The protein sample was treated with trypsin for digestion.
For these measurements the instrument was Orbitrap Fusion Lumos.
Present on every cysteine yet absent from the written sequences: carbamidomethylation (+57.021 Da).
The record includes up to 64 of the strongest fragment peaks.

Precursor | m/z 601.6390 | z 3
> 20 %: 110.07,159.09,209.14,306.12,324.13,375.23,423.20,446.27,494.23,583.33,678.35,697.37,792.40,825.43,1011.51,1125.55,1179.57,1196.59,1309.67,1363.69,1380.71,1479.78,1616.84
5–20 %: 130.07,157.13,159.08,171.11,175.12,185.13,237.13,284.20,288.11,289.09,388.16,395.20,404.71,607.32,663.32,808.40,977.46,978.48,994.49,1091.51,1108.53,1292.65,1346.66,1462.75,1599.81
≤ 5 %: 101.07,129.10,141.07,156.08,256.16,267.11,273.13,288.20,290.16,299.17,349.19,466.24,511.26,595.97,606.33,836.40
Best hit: GEHVALANWQNHASLR (0.99)
Elemental formula: C78H119N27O23
Precursor error: -1.1 ppm
Peak assignments: 101.07: imm. Q | 110.07: imm. H | 157.13: int(AL-CO) | 159.08: a2 | 159.09: imm. W | 171.11: int(VA) | 175.12: y1 | 185.13: int(AL) | 209.14: int(HV-CO) | 237.13: int(HV) | 256.16: int(ALA) | 267.11: int(EH) | 284.20: int(VAL) | 288.20: y2 | 299.17: int(LAN) | 306.12: b3-H2O | 324.13: b3 | 349.19: y6^2 | 375.23: y3 | 395.20: a4 | 404.71: y7-NH3^2 | 423.20: b4 | 446.27: y4 | 494.23: b5 | 583.33: y5 | 607.32: b6 | 678.35: b7 | 697.37: y6 | 792.40: b8 | 808.40: y7-NH3 | 825.43: y7 | 978.48: b9 | 994.49: y8-NH3 | 1011.51: y8 | 1108.53: y9-NH3 | 1125.55: y9 | 1179.57: y10-NH3 | 1196.59: y10 | 1292.65: y11-NH3 | 1309.67: y11 | 1363.69: y12-NH3 | 1380.71: y12 | 1462.75: y13-NH3 | 1479.78: y13 | 1599.81: y14-NH3 | 1616.84: y14